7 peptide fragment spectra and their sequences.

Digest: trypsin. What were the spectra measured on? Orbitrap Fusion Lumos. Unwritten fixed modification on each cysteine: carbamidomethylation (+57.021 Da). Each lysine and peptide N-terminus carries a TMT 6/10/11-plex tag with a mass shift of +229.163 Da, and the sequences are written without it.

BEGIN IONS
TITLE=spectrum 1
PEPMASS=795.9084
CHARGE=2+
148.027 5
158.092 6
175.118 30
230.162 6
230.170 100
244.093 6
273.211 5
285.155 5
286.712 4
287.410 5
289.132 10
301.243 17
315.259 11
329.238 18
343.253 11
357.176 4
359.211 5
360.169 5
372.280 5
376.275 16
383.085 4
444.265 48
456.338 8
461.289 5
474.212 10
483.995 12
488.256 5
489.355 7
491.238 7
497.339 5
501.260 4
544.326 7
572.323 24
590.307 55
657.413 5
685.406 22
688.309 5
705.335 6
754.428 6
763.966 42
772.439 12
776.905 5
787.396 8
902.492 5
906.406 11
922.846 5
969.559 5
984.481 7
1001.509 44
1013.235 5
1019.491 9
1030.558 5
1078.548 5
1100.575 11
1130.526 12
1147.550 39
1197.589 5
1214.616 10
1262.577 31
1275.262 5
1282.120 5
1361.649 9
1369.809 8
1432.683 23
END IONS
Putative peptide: VDQLSNDVNAMR (99%)
PTMs: only the fixed ones | Backbone bonds with an ion: 10 of 11 | Neutral mass: 1589.802 Da
Ion assignments:
- 175.118: y(1) +R
- 491.238: y(4) +NAM
- 590.307: y(5) +V
- 705.335: y(6) +D
- 906.406: y(8) +SN
- 1019.491: y(9) +L
- 1147.550: y(10) +Q
- 1262.577: y(11) +D
- 329.238: b(1) +V
- 444.265: b(2) +D
- 572.323: b(3) +Q
- 685.406: b(4) +L
- 772.439: b(5) +S
- 1001.509: b(7) +ND
- 1100.575: b(8) +V
- 1214.616: b(9) +N
- 158.092: y(1)-NH3
- 289.132: y(2)-NH3
- 360.169: y(3)-NH3
- 474.212: y(4)-NH3
- 688.309: y(6)-NH3
- 1130.526: y(10)-NH3
- 754.428: b(5)-H2O
- 984.481: b(7)-NH3
- 1197.589: b(9)-NH3
- 301.243: a(1)
- 544.326: a(3)
- 657.413: a(4)
- 787.396: prec-NH3 2+
- 244.093: int(DQ)
- 285.155: int(VNA)
- 357.176: int(DQL)
- 230.170: tag ion

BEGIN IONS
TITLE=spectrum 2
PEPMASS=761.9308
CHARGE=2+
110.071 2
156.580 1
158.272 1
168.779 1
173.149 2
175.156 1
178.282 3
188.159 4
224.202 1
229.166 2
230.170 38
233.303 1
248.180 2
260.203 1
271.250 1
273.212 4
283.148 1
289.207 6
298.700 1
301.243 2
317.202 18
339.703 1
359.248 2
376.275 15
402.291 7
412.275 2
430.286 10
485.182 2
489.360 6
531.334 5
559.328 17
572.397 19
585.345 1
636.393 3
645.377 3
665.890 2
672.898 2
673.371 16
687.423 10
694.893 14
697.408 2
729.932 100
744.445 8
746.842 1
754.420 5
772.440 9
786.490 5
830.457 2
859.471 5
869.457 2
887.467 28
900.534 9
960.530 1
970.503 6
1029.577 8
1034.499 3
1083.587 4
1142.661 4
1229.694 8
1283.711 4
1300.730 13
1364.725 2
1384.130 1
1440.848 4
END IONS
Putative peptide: SIENVDM(+15.99)LK (99%)
PTMs: oxidation on M7 | Backbone bonds with an ion: 8 of 8 | Neutral mass: 1521.847 Da
Ion assignments:
- 376.275: y(1) +K
- 489.360: y(2) +L
- 636.393: y(3) +M(+15.99)
- 317.202: b(1) +S
- 430.286: b(2) +I
- 559.328: b(3) +E
- 673.371: b(4) +N
- 772.440: b(5) +V
- 887.467: b(6) +D
- 1034.499: b(7) +M(+15.99)
- 359.248: y(1)-NH3
- 572.397: y(3)-CH4SO
- 687.423: y(4)-CH4SO
- 786.490: y(5)-CH4SO
- 900.534: y(6)-CH4SO
- 1029.577: y(7)-CH4SO
- 1142.661: y(8)-CH4SO
- 412.275: b(2)-H2O
- 869.457: b(6)-H2O
- 970.503: b(7)-CH4SO
- 1083.587: b(8)-CH4SO
- 289.207: a(1)
- 402.291: a(2)
- 531.334: a(3)
- 645.377: a(4)
- 744.445: a(5)
- 859.471: a(6)
- 729.932: prec-CH4SO 2+
- 230.170: tag ion

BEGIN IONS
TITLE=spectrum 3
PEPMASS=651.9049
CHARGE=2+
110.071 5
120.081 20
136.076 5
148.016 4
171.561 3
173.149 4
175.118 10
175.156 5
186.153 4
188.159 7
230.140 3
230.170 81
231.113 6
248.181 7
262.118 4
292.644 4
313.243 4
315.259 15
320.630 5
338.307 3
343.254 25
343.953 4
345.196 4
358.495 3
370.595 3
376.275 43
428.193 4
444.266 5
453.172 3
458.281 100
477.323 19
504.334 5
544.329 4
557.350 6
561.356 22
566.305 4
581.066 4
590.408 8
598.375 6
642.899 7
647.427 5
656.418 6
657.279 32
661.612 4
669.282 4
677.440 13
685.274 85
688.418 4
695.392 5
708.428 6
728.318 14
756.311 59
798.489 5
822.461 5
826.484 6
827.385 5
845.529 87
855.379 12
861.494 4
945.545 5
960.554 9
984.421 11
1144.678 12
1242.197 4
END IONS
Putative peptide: LDPASLTK (98%)
PTMs: only the fixed ones | Backbone bonds with an ion: 6 of 7 | Neutral mass: 1301.795 Da
Ion assignments:
- 376.275: y(1) +K
- 477.323: y(2) +T
- 590.408: y(3) +L
- 677.440: y(4) +S
- 845.529: y(6) +PA
- 960.554: y(7) +D
- 343.254: b(1) +L
- 458.281: b(2) +D
- 826.484: b(6)
- 695.392: b(5)-H2O
- 315.259: a(1)
- 798.489: a(6)
- 642.899: prec-H2O 2+
- 230.170: tag ion

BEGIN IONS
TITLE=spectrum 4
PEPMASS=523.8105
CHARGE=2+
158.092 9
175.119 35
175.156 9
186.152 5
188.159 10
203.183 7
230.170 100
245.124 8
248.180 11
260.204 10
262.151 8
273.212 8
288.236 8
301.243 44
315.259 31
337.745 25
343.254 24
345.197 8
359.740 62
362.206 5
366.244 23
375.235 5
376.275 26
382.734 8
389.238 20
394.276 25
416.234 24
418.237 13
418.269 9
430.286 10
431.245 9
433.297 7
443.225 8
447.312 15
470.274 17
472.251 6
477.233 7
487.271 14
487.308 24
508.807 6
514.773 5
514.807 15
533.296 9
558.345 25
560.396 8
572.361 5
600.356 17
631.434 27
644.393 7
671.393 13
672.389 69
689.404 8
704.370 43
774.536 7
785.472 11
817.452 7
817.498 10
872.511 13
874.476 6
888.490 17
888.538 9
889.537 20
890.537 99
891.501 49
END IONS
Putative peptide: ISGANLSR (99%)
PTMs: only the fixed ones | Backbone bonds with an ion: 7 of 7 | Neutral mass: 1045.606 Da
Ion assignments:
- 175.119: y(1) +R
- 262.151: y(2) +S
- 375.235: y(3) +L
- 704.370: y(7)
- 343.254: b(1) +I
- 430.286: b(2) +S
- 487.308: b(3) +G
- 558.345: b(4) +A
- 672.389: b(5) +N
- 785.472: b(6) +L
- 872.511: b(7) +S
- 158.092: y(1)-NH3
- 245.124: y(2)-NH3
- 472.251: y(4)-NH3
- 315.259: a(1)
- 644.393: a(5)
- 514.807: prec-H2O 2+
- 230.170: tag ion

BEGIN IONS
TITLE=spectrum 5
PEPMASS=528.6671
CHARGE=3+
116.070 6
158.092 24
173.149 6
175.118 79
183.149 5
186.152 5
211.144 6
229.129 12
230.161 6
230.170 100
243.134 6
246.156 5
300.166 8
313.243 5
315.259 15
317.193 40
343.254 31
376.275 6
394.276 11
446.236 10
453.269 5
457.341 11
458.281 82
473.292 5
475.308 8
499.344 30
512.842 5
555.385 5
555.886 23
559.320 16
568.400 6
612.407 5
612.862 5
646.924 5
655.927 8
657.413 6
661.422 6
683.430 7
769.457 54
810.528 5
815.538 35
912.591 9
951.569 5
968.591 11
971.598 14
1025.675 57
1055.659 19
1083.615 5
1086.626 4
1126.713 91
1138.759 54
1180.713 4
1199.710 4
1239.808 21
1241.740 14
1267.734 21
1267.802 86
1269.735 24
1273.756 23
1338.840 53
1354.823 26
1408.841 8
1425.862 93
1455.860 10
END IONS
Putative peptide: LDKPLLEAAR (99%)
PTMs: only the fixed ones | Backbone bonds with an ion: 9 of 9 | Neutral mass: 1582.979 Da
Ion assignments:
- 175.118: y(1) +R
- 246.156: y(2) +A
- 317.193: y(3) +A
- 446.236: y(4) +E
- 559.320: y(5) +L
- 769.457: y(7) +PL
- 1126.713: y(8) +K
- 1241.740: y(9) +D
- 343.254: b(1) +L
- 458.281: b(2) +D
- 815.538: b(3) +K
- 912.591: b(4) +P
- 1025.675: b(5) +L
- 1138.759: b(6) +L
- 1267.802: b(7) +E
- 1338.840: b(8) +A
- 158.092: y(1)-NH3
- 229.129: y(2)-NH3
- 300.166: y(3)-NH3
- 612.862: y(9)-NH3 2+
- 315.259: a(1)
- 1239.808: a(7)
- 183.149: int(PL-CO)
- 211.144: int(PL)
- 243.134: int(LE)
- 453.269: int(PLLE)
- 473.292: int(DK)
- 568.400: int(KPL)
- 683.430: int(DKPL)
- 230.170: tag ion

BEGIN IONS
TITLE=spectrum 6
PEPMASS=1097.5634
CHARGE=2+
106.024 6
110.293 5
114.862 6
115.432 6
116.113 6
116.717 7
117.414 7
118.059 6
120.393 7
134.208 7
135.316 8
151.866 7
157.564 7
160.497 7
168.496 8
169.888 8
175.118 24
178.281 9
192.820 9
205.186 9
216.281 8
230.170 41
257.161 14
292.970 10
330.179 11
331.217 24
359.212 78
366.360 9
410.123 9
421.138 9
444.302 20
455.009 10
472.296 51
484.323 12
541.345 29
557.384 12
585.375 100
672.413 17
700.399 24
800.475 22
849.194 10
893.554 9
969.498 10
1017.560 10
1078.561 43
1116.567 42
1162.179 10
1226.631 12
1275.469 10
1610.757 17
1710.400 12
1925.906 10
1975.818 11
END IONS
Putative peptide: ELLSQYDFPGDDTPIVR (99%)
PTMs: only the fixed ones | Backbone bonds with an ion: 10 of 16 | Neutral mass: 2193.112 Da
Ion assignments:
- 175.118: y(1) +R
- 484.323: y(4) +PIV
- 700.399: y(6) +DT
- 969.498: y(9) +PGD
- 1116.567: y(10) +F
- 359.212: b(1) +E
- 472.296: b(2) +L
- 585.375: b(3) +L
- 672.413: b(4) +S
- 800.475: b(5) +Q
- 1078.561: b(7) +YD
- 257.161: y(2)-NH3
- 331.217: a(1)
- 444.302: a(2)
- 557.384: a(3)
- 230.170: tag ion

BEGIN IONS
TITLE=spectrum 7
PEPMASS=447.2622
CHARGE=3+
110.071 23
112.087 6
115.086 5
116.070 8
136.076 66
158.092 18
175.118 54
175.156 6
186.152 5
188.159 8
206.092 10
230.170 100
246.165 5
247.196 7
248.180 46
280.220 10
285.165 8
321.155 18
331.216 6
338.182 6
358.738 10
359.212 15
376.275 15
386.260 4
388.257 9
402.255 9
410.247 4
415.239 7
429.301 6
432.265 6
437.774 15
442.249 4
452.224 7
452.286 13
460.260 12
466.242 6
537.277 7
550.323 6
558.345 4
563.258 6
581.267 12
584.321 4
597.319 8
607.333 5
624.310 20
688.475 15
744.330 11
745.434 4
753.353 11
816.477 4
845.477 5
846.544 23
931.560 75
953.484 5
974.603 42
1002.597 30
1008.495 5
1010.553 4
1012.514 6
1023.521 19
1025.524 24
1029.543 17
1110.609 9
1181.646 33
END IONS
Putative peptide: KESAGAYR (99%)
PTMs: only the fixed ones | Backbone bonds with an ion: 7 of 7 | Neutral mass: 1338.765 Da
Ion assignments:
- 175.118: y(1) +R
- 338.182: y(2) +Y
- 466.242: y(4) +GA
- 537.277: y(5) +A
- 624.310: y(6) +S
- 753.353: y(7) +E
- 358.738: b(2) 2+ +KE
- 402.255: b(3) 2+ +S
- 437.774: b(4) 2+ +A
- 931.560: b(5) +G
- 1002.597: b(6) +A
- 158.092: y(1)-NH3
- 321.155: y(2)-NH3
- 688.475: a(2)
- 974.603: a(6)
- 112.087: R-NH3 immonium
- 136.076: Y immonium
- 230.170: tag ion